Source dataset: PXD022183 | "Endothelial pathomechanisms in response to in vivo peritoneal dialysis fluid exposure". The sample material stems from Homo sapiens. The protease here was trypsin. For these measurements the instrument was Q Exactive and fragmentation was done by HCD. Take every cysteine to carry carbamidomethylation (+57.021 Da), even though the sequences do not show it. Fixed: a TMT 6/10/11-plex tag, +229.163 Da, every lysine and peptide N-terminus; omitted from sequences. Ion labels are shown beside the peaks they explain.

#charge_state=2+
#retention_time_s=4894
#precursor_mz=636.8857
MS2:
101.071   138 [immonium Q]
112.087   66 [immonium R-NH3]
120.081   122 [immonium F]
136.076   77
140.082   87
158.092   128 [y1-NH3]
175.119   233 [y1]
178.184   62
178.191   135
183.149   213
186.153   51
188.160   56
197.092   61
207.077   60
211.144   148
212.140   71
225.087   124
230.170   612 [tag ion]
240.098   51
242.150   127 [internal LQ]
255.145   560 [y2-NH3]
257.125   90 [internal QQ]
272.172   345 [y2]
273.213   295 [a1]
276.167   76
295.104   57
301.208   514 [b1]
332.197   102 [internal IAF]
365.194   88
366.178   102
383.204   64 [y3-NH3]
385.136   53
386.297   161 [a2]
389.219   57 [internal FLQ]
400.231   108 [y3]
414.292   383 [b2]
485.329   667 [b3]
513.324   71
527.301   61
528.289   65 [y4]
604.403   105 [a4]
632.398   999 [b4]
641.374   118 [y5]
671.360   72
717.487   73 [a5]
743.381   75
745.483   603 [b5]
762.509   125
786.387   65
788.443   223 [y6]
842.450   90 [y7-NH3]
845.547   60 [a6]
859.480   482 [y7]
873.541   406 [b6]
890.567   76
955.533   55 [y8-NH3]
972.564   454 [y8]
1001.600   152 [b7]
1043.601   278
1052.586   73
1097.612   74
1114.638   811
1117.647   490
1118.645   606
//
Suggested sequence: AIAFLQQPR
Chance of being right: 0.99
PTMs: only the fixed ones
Precursor error: +1.2 ppm
Share of listed intensity explained: 66%
Species: Homo sapiens
Order not fixed by the main ion series: none